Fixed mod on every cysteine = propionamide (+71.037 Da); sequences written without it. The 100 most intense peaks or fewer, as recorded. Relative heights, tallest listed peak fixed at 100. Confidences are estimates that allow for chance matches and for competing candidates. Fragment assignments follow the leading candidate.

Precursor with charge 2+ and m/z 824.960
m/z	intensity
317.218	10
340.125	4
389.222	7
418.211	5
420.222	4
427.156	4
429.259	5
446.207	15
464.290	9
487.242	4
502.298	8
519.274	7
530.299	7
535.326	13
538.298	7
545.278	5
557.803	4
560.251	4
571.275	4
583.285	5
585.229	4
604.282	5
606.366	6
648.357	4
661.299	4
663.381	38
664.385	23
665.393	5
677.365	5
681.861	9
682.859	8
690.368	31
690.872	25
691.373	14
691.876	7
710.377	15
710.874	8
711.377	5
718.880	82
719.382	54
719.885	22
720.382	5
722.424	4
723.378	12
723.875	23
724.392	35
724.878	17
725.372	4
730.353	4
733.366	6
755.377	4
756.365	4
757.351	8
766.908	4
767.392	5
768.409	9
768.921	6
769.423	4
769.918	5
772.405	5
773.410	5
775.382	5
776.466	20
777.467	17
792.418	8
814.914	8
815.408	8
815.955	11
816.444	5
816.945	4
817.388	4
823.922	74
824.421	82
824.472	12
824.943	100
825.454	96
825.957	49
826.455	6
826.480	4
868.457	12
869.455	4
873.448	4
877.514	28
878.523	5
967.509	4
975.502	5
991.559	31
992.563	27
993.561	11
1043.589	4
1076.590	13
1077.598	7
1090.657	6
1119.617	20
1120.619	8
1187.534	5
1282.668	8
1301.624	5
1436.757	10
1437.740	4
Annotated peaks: y3 at 317.22; internal AAFV at 389.22; internal GPYQ at 446.21; y4 at 464.29; b5 at 530.30; y5 at 535.33; y6 at 606.37; y7 at 663.38; y7 isotope at 664.39; y7 2nd isotope at 665.39; y13-17^2 at 681.86; y13^2 at 690.37; y13^2 isotope at 690.87; y13^2 2nd isotope at 691.37; y13^2 3rd isotope at 691.88; y14-17^2 at 710.38; y14-17^2 isotope at 710.87; y14-17^2 2nd isotope at 711.38; y14^2 at 718.88; y14^2 isotope at 719.38; y14^2 2nd isotope at 719.89; y14^2 3rd isotope at 720.38; b7-17 at 755.38; y15^2 at 768.41; b7 at 772.41; b7 isotope at 773.41; y8 at 776.47; y8 isotope at 777.47; precursor-18^2 at 815.96; precursor-17^2 at 816.44; precursor-17^2 isotope at 816.95; b8 at 873.45; y9 at 877.51; y9 isotope at 878.52; y10 at 991.56; y10 isotope at 992.56; y10 2nd isotope at 993.56; y11 at 1119.62; y11 isotope at 1120.62; y12 at 1282.67; y14 at 1436.76
Putative peptide: LVGPYQNTIGAAFVAK
Estimated confidence: 0.99
Lower-ranked matches: none in contention
Elemental formula: C77H121N19O21
Monoisotopic mass: 1647.8984 Da
Share of listed intensity explained: 45%
Species: Homo sapiens
Observed mass: 1647.905 Da
Order not fixed by the main ion series: V14-K16

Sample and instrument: Biological source: Homo sapiens. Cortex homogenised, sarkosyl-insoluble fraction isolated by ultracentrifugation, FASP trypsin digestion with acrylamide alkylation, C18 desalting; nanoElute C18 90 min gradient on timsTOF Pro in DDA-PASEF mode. Recorded for this sample: material: cerebral cortex; clinical group: chronic traumatic encephalopathy; extract: sarkosyl-insoluble fraction. Cleaved with trypsin. Data were collected on timsTOF Pro.